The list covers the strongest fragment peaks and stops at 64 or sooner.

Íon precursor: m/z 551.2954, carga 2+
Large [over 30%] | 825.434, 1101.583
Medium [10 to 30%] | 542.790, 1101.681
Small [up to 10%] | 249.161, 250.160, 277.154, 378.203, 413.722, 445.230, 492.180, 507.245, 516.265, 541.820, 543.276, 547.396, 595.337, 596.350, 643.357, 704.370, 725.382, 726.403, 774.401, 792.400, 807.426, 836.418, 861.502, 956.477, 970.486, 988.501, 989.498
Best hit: LYTEK[hydroxyisobutyryl]AYK (good, 85%)
Theoretical neutral mass: 1100.5754 Da
Precursor mass error: +0.8 ppm
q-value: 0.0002
Protein match: ATP-dependent RNA helicase DHX15 (Dhx15, O35286)
Organism: Mus musculus
Measured neutral mass: 1100.576 Da
Fragment ions: 249.161 [a2], 277.154 [b2], 378.203 [b3], 445.230 [int(TEK[hydroxyisobutyryl])], 507.245 [b4], 516.265 [int(TEK[hydroxyisobutyryl]A)], 542.790 [prec-NH3^2], 595.337 [y4], 774.401 [b6-H2O], 792.400 [b6], 807.426 [y6-H2O], 825.434 [y6], 970.486 [y7-H2O], 988.501 [y7], 1101.583 [prec]

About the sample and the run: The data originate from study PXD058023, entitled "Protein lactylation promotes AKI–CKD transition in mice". The specimen is from Mus musculus. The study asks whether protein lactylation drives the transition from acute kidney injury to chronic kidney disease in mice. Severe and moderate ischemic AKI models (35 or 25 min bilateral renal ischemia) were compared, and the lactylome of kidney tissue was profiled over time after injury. Experimental condition: material: kidney. The sample was digested using trypsin. Data were collected on timsTOF Pro. Charge deconvolution was applied to those fragments whose charge was readable.